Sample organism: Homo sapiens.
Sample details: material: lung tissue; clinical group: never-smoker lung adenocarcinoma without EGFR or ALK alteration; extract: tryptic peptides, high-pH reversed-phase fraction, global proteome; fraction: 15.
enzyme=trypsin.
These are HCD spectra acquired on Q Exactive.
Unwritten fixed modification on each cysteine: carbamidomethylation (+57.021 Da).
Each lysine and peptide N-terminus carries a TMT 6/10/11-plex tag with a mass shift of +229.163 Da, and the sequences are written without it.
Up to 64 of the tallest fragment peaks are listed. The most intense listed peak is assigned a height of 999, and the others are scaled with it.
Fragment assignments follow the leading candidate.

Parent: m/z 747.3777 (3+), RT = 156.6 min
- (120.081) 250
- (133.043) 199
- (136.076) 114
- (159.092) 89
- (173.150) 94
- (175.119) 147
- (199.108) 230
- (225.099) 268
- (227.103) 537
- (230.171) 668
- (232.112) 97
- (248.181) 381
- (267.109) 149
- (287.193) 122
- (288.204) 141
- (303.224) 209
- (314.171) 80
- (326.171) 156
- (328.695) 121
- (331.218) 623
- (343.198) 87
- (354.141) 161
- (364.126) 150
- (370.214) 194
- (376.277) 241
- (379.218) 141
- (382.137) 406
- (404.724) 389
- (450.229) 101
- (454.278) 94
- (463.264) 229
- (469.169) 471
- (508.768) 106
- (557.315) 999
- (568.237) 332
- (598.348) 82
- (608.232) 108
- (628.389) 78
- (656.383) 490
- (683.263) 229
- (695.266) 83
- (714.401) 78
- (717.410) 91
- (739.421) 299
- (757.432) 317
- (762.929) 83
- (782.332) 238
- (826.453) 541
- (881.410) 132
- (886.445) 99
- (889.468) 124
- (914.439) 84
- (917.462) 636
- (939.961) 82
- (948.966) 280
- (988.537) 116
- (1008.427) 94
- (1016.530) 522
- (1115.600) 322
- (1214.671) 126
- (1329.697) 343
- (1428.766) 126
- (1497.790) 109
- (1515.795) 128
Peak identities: 331.218 is b1 +T, 557.315 is b3 +PE, 656.383 is b4 +V, 757.432 is b5 +T, 917.462 is b6 +C, 1016.530 is b7 +V, 1115.600 is b8 +V, 1214.671 is b9 +V, 1329.697 is b10 +D, 1428.766 is b11 +V, 1515.795 is b12 +S, 948.966 is b15^2 +HED, 326.171 is y3-H2O, 1008.427 is y9-H2O, 739.421 is b5-H2O, 1497.790 is b12-H2O, 939.961 is b15-H2O^2, 303.224 is a1, 628.389 is a4, 889.468 is a6, 988.537 is a7, 314.171 is int. VVD, 354.141 is int. SHE, 364.126 is int. HED-H2O, 382.137 is int. HED, 469.169 is int. SHED, 133.043 is C(cam) immonium, 230.171 is tag ion
Sequence: TPEVTCVVVDVSHEDPEV
Probability: 0.90
PTMs: only the fixed ones
Monoisotopic mass: 2239.0881 Da
Precursor error: +10.3 ppm
Intensity explained: 56%
Bonds covered: 12 of 17
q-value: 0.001
Precursor neutral mass: 2239.111 Da
Residues whose order the peaks leave open: P2-E3, H13-D15, P16-V18